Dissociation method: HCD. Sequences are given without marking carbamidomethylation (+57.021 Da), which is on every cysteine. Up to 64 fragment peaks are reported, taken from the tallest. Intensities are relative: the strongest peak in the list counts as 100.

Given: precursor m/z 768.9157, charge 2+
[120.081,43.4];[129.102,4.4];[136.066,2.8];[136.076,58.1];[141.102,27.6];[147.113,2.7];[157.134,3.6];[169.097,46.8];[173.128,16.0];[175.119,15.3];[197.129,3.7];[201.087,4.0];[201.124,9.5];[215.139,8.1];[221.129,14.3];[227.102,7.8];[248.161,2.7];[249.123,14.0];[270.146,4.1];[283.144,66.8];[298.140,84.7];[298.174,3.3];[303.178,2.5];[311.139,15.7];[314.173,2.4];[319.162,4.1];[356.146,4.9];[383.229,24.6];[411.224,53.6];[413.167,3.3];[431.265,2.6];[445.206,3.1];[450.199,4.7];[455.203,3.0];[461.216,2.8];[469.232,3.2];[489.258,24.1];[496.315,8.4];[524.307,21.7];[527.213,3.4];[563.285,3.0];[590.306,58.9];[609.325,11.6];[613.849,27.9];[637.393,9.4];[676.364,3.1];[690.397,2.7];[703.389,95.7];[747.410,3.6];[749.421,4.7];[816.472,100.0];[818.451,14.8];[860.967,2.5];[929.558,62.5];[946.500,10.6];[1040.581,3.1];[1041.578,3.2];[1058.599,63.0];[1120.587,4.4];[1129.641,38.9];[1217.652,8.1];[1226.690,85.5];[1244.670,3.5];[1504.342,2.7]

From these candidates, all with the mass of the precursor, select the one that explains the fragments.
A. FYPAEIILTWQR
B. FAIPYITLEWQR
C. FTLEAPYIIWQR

FYPAEIILTWQR, choice A.

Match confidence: confident, 99%
Fragment annotation: 120.08 [imm F], 136.08 [imm Y], 141.10 [int. PA-CO], 169.10 [int. PA], 175.12 [y1], 197.13 [int. LT-H2O], 201.09 [int. AE], 215.14 [int. LT], 283.14 [a2], 298.14 [int. PAE], 303.18 [y2], 311.14 [b2], 314.17 [int. AEI], 411.22 [int. PAEI], 461.22 [b4-H2O], 489.26 [y3], 524.31 [int. PAEII], 590.31 [y4], 613.85 [y10++], 637.39 [int. PAEIIL], 703.39 [y5], 816.47 [y6], 929.56 [y7], 1040.58 [y8-H2O], 1041.58 [y8-NH3], 1058.60 [y8], 1129.64 [y9], 1226.69 [y10]